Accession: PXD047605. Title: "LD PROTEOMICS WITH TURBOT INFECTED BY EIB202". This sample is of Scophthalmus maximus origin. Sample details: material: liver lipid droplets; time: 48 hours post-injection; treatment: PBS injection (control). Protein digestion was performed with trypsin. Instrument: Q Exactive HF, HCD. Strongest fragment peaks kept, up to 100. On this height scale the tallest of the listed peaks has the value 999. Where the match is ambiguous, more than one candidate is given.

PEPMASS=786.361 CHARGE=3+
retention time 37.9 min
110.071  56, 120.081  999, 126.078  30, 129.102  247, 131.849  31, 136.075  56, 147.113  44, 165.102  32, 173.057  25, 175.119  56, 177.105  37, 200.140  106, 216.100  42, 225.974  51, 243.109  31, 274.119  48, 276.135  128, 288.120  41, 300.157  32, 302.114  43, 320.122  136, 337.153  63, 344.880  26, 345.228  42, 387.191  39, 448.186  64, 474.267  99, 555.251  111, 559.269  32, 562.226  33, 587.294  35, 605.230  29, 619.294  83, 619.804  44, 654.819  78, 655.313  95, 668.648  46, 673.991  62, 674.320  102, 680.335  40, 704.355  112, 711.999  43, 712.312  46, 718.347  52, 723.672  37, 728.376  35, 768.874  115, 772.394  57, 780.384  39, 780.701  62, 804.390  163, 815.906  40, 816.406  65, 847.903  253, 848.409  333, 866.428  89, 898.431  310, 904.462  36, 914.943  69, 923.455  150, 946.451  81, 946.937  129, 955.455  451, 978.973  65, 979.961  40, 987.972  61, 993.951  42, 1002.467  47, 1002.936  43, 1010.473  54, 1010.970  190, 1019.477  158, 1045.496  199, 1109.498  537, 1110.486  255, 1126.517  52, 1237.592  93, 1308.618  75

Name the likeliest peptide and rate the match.
DGFQNTSAEVAKPFM[Oxidation]EDEGLR, 99%

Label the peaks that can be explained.
  175.119 y1
  345.228 y3
  474.267 y4
  718.347 y6
  1109.498 y9
  555.251 y9^2
  1237.592 y10
  619.294 y10^2
  1308.618 y11
  654.819 y11^2
  704.355 y12^2
  768.874 y13^2
  804.390 y14^2
  847.903 y15^2
  898.431 y16^2
  955.455 y17^2
  1019.477 y18^2
  173.057 b2
  320.122 b3
  448.186 b4
  562.226 b5
  1045.496 y9-CH4SO
  772.394 y14-CH4SO^2
  815.906 y15-CH4SO^2
  866.428 y16-CH4SO^2
  923.455 y17-CH4SO^2
  946.451 y17-H2O^2
  946.937 y17-NH3^2
  1010.473 y18-H2O^2
  1010.970 y18-NH3^2
  302.114 b3-H2O
  780.701 precursor-NH3^3
  200.140 internal AK
  216.100 internal NT
  243.109 internal QN
  276.135 internal FQ
  288.120 internal SAE
  300.157 internal AEV
  387.191 internal SAEV
  120.081 immonium F
  816.406 y15-CH4SO^2 M+1
  848.409 y15^2 M+1

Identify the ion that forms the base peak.
The signal at m/z 120.081 corresponds to immonium F, namely the immonium ion of phenylalanine.

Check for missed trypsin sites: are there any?
No missed sites.

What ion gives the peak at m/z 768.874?
m/z 768.874 is due to y13^2, that is, the last 13 residues (EVAKPFMEDEGLR), charge 2+.